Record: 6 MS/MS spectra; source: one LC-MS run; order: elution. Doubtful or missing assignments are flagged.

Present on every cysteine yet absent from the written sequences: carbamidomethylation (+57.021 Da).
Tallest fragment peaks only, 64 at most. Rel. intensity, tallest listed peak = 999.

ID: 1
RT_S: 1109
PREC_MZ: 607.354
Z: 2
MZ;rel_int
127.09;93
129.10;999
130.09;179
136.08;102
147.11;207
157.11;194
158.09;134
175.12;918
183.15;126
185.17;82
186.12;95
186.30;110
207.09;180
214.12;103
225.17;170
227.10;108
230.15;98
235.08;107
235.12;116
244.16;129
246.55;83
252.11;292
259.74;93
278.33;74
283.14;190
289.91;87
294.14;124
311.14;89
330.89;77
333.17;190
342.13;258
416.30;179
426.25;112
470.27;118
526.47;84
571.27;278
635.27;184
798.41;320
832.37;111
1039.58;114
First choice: RIAEQAELKR (90%)
Monoisotopic mass: 1212.6939 Da; Source protein: Translation initiation factor IF-2 (infB, B4F2B9); Residues: 199-208; Taxon: Proteus mirabilis; Neutral mass: 1212.693 Da; Order taken from the database: R1-E4, Q5-E7, L8-K9
Fragment assignments: y1-H2O (157.11), y1-NH3 (158.09), y1 (175.12), y3 (416.30), b4 (470.27), b7 (798.41), b9 (1039.58)

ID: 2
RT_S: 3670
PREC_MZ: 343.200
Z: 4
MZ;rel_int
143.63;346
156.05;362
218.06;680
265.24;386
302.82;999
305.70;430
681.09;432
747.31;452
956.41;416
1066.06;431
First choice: SKHYIMRPLPK (60%) or something unlisted (40%)
Neutral mass: 1368.771 Da
Fragment assignments: y5^2 (305.70)

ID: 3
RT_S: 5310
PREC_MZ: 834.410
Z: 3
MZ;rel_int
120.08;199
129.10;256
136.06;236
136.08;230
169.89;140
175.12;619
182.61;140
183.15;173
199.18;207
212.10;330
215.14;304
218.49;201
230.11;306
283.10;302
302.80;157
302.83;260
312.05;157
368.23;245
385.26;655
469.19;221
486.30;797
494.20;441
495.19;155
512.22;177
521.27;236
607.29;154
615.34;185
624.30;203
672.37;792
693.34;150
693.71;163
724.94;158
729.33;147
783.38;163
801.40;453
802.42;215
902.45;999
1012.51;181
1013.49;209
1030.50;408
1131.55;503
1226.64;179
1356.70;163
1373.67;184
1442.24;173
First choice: QGNQTLSADNVELTQTEGETPLR (90%)
Monoisotopic mass: 2500.2041 Da; Source protein: LPS-assembly protein LptD (imp, B4F2H9); Residues: 76-98; Taxon: Proteus mirabilis; Neutral mass: 2500.208 Da; Order taken from the database: Q1-S7, A8-V11, E12-L13, P21-L22
Fragment assignments: y1 (175.12), int. QT-H2O (212.10), int. TL (215.14), int. QT (230.11), b3-NH3 (283.10), y3-NH3 (368.23), y3 (385.26), y4 (486.30), b5-NH3 (512.22), y5 (615.34), b6-H2O (624.30), y6 (672.37), b7 (729.33), y7-H2O (783.38), y7 (801.40), y8 (902.45), y9-H2O (1012.51), y9-NH3 (1013.49), y9 (1030.50), y10 (1131.55), y11-H2O (1226.64), y12 (1373.67)

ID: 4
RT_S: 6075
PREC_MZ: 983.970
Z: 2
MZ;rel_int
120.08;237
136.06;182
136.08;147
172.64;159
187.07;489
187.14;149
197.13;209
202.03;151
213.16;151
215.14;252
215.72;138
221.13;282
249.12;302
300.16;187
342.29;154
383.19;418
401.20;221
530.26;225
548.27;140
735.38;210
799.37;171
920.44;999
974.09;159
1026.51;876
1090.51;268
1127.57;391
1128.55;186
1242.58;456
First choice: GEITFLDTPGHAAFTSM(ox)R (90%)
Monoisotopic mass: 1965.9255 Da; Source protein: Translation initiation factor IF-2 (infB, B4F2B9); Residues: 464-481; Taxon: Proteus mirabilis; Neutral mass: 1965.925 Da; Order taken from the database: G1-E2, L6-T8, P9-H11, A12-R18
Fragment assignments: F immonium (120.08), b2 (187.07), b3 (300.16), b4-H2O (383.19), b4 (401.20), b5-H2O (530.26), b5 (548.27), y7-CH4SO (735.38), y7 (799.37), y10-CH4SO (1026.51), y10 (1090.51), y12-CH4SO (1242.58)

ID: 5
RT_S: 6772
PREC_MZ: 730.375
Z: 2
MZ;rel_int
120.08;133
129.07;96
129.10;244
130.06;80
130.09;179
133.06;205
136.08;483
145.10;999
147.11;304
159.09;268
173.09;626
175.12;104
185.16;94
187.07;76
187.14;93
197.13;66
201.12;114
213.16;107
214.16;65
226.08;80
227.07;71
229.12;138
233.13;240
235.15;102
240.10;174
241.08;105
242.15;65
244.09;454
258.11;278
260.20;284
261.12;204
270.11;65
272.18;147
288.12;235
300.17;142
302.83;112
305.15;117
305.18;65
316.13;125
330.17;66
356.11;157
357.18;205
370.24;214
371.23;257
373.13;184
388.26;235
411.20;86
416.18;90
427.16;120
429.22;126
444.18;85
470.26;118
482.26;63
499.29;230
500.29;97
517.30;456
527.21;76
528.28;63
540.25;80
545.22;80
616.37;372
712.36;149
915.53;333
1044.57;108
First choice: TADQEWLVEQLK (99%)
Monoisotopic mass: 1458.7355 Da; Source protein: DNA-binding protein (PMI0154, B4EU92); Residues: 5-16; Taxon: Proteus mirabilis; Neutral mass: 1458.735 Da; Order taken from the database: T1-A2, W6-L7
Fragment assignments: y1-H2O (129.10), y1-NH3 (130.09), a2 (145.10), y1 (147.11), W immonium (159.09), b2 (173.09), int. LV-CO (185.16), int. AD (187.07), int. VE-CO (201.12), int. LV (213.16), int. QL-CO (214.16), int. VE (229.12), int. QE-H2O (240.10), int. QL (242.15), int. DQ (244.09), int. QE (258.11), y2 (260.20), b3-H2O (270.11), int. WL-CO (272.18), b3 (288.12), int. WL (300.17), int. EW (316.13), int. VEQ (357.18), y3-H2O (370.24), y3-NH3 (371.23), int. DQE (373.13), y3 (388.26), b4 (416.18), int. QEW (444.18), int. LVEQ (470.26), y4-H2O (499.29), y4 (517.30), b5-H2O (527.21), int. EWLV (528.28), b5 (545.22), y5 (616.37), y7 (915.53), y8 (1044.57)

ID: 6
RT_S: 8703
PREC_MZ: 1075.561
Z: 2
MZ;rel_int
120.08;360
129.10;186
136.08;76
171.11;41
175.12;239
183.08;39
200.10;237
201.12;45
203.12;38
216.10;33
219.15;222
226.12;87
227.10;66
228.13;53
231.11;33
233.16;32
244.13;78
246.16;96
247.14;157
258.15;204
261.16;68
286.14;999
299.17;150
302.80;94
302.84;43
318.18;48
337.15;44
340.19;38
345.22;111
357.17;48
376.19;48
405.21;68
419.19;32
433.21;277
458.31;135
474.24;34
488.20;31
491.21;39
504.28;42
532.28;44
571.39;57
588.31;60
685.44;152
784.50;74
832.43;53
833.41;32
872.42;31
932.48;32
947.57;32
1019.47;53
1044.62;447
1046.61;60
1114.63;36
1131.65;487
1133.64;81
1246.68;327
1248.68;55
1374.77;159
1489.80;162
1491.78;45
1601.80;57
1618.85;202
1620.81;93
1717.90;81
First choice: DGIFVEDKDSPYVNIIVAR (99%)
Monoisotopic mass: 2149.1055 Da; Source protein: Lipoprotein (metQ, B4F246); Residues: 216-234; Taxon: Proteus mirabilis; Neutral mass: 2149.107 Da; Order taken from the database: D1-I3
Fragment assignments: F immonium (120.08), Y immonium (136.08), int. GI (171.11), y1 (175.12), int. FV-CO (219.15), int. NI (228.13), int. IF-CO (233.16), int. DK (244.13), y2 (246.16), int. FV (247.14), a3 (258.15), int. IF (261.16), b3 (286.14), int. GIF (318.18), y3 (345.22), int. FVE (376.19), a4 (405.21), b4 (433.21), y4 (458.31), int. PYVN (474.24), int. EDKD (488.20), int. FVED (491.21), a5 (504.28), b5 (532.28), y5 (571.39), y6 (685.44), y7 (784.50), y8 (947.57), b9 (1019.47), y9 (1044.62), y10-NH3 (1114.63), y10 (1131.65), y11 (1246.68), y12 (1374.77), y13 (1489.80), y14-NH3 (1601.80), y14 (1618.85), y15 (1717.90)

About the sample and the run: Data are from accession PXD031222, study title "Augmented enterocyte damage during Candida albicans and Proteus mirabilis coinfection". Species listed for the study: Candida albicans and Proteus mirabilis HI4320. The sample was digested using trypsin. Instrument: Q Exactive HF.